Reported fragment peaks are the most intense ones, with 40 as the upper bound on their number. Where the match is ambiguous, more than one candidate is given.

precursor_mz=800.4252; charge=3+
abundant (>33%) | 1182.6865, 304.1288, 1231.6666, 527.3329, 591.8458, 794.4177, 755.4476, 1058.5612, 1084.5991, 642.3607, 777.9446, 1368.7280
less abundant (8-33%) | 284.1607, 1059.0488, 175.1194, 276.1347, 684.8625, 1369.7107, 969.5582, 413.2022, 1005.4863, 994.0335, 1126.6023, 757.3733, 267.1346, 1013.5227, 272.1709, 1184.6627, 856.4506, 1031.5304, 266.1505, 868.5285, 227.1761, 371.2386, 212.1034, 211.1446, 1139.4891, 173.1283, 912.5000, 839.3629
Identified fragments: 175.1194 [y1 +R]; 272.1709 [y2 +P]; 371.2386 [y3 +V]; 527.3329 [y5 +GV]; 642.3607 [y6 +D]; 755.4476 [y7 +L]; 868.5285 [y8 +L]; 969.5582 [y9 +T]; 1084.5991 [y10 +D]; 1231.6666 [y11 +F]; 1368.7280 [y12 +H]; 684.8625 [y12^2]; 912.5000 [y16^2]; 994.0335 [y17^2 +Y]; 1058.5612 [y18^2 +E]; 284.1607 [b2 +(+26)-EK]; 413.2022 [b3 +E]; 1031.5304 [b8]; 266.1505 [b2-18]; 267.1346 [b2-17]; 1013.5227 [b8-18]; 757.3733 [b12-18^2]; 794.4177 [prec-18^3]; 227.1761 [internal LL]
Sequence: (+26)-EKEYLQTLHFDTLLDGVVPR
Conf.: moderate
Also possible: none
Observed mass: 2398.254 Da

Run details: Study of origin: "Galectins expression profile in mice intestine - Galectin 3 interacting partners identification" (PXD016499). The biological material was derived from Mus musculus. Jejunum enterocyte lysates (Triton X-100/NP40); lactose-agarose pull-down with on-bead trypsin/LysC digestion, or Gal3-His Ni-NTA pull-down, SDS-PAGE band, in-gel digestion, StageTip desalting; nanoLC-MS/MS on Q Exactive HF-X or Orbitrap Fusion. Sample details: strain: C57BL/6; material: jejunum enterocytes. Proteins were cut into peptides with trypsin. Precursor fragmentation: HCD.